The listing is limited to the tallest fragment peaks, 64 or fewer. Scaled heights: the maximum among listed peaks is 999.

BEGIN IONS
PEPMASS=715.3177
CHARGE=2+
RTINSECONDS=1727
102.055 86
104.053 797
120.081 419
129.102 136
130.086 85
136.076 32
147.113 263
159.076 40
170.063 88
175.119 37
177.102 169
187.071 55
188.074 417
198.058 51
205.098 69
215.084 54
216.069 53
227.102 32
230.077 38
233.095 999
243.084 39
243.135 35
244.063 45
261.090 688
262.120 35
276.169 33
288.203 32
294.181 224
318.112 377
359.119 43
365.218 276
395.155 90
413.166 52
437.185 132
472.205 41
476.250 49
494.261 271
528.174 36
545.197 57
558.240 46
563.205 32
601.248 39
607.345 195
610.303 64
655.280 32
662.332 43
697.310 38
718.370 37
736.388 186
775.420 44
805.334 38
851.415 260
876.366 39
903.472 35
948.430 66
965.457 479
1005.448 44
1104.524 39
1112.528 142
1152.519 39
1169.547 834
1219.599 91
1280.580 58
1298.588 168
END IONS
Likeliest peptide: MEGFNDELEAFK
Estimated confidence: 99%
Also possible: none close
Modifications: none; Monoisotopic mass: 1428.6231 Da; Mass error: -1.6 ppm; Share of listed intensity explained: 80%; Cleavages seen: 11 of 11; From protein: Hsp90 co-chaperone Cdc37 (CDC37, Q16543); Species: Homo sapiens; Stretches of unproven order: none
Interpreted peaks: imm E (102.055), imm M (104.053), imm F (120.081), y1-18 (129.102), y1-17 (130.086), y1 (147.113), EG-28 internal (159.076), GF-28 internal (177.102), EG internal (187.071), GF internal (205.098), ND internal (230.077), a2 (233.095), EL internal (243.135), b2 (261.090), FN internal (262.120), y2-18 (276.169), y2 (294.181), b3 (318.112), NDE internal (359.119), y3 (365.218), NDEL internal (472.205), y4-18 (476.250), y4 (494.261), y5 (607.345), y6-18 (718.370), y6 (736.388), y7 (851.415), y8-17 (948.430), y8 (965.457), y9 (1112.528), y10-17 (1152.519), y10 (1169.547), y11-18 (1280.580), y11 (1298.588)

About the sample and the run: The sample is from Homo sapiens. Recorded for this sample: run type: fraction series; strain: Hep3B; material: cells; health: hepatocellular carcinoma; method: Q Exactive, data-dependent LC-MS/MS; fraction: fraction 23. Fragmentation = HCD.